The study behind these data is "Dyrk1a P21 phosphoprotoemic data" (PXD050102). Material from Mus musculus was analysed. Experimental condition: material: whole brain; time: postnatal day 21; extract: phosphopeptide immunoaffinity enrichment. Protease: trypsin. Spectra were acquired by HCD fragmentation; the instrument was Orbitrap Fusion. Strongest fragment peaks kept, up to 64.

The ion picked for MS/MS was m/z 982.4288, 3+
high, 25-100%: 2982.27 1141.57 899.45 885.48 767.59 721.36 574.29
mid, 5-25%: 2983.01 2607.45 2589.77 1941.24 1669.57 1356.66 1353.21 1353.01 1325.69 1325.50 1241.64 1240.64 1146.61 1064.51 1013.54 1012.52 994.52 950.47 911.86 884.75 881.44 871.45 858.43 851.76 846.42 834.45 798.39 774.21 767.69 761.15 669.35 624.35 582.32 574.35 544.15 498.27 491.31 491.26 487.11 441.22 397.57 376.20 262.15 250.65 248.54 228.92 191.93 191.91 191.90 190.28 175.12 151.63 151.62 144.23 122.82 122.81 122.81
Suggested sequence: [TMTpro]-NYSETIEVDDS[Phospho]DEDDIFPTNSR
Certainty: very high
Error: +6.3 ppm; Intensity explained: 40%; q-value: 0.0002; Protein: Double-strand break repair protein MRE11 (Mre11, Q61216); Species: Mus musculus; Order not shown by the fragments: N1-Y2, D9-E13, P18-T19
Ions assigned:
175.12,y1
262.15,y2
376.20,y3
574.29,y5
582.32,b2
669.35,b3
721.36,y6
798.39,b4
834.45,y7
871.45,a5
881.44,b5-H2O
899.45,b5
994.52,b6-H2O
1012.52,b6
1064.51,y9
1141.57,b7
1240.64,b8
1241.64,b8 iso1